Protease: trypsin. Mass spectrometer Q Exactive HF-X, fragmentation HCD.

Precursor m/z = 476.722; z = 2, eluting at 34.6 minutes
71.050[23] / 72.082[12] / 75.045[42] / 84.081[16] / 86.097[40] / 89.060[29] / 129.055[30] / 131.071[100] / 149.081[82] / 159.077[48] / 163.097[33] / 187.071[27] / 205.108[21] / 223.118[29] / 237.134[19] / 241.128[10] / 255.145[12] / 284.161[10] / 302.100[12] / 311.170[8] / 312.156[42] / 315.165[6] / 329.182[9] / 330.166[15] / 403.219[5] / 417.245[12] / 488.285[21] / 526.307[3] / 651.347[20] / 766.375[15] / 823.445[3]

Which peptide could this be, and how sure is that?
- DADYAIER, probability 0.99

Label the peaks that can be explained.
86.097 is imm L/I; 159.077 is a2; 187.071 is b2; 302.100 is b3; 417.245 is y3; 488.285 is y4; 651.347 is y5; 766.375 is y6

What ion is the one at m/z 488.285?
That peak, m/z 488.285, is y4: the last 4 residues (AIER), charge 1+.